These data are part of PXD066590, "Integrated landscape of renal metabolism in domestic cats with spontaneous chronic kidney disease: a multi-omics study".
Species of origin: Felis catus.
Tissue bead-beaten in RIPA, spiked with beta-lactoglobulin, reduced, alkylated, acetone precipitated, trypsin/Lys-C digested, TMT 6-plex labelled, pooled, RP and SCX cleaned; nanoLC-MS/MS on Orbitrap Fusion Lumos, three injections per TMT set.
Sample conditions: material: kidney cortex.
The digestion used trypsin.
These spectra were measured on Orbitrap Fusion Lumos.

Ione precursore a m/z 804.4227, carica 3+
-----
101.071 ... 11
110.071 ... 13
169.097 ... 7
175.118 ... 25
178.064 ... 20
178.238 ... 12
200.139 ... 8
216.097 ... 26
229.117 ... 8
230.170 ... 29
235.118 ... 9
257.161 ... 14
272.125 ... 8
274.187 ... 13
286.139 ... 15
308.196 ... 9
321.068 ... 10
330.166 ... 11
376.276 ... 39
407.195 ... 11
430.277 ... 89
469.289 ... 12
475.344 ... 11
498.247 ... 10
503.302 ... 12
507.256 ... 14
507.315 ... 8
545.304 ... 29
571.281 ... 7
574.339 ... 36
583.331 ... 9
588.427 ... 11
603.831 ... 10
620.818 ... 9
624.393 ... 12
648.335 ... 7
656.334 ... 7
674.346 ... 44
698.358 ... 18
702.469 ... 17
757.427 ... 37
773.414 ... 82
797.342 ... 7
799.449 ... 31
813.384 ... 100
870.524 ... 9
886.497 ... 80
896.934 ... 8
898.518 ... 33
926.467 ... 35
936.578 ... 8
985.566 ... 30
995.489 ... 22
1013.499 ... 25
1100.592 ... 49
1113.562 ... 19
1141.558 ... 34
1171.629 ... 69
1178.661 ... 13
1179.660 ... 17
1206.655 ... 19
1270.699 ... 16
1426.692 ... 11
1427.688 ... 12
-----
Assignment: GGRVVNDDLSQVADVLVEDGVVR
Confidence: 0.99
PTMs: none
Formula: C101H171N31O37
Precursor error: +0.4 ppm
Backbone bonds with an ion: 17 of 22
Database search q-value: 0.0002
Species: Felis catus
Order not shown by the fragments: G1-V5, G20-V21
Peak assignments:
101.071  immonium Q
175.118  y1
216.097  int(SQ)
229.117  int(DL)
257.161  y2-NH3
272.125  int(DGV)
274.187  y2
286.139  int(VAD)
407.195  b8++
430.277  y4
469.289  b5
498.247  b10-H2O++
507.256  b10++
545.304  y5
571.281  b11++
583.331  b6
620.818  b12++
656.334  b13++
674.346  y6
698.358  b7
773.414  y7
813.384  b8
886.497  y8
926.467  b9
985.566  y9
995.489  b10-H2O
1013.499  b10
1100.592  y10
1113.562  a11
1141.558  b11
1171.629  y11
1270.699  y12
1426.692  b14
1427.688  b14 isotope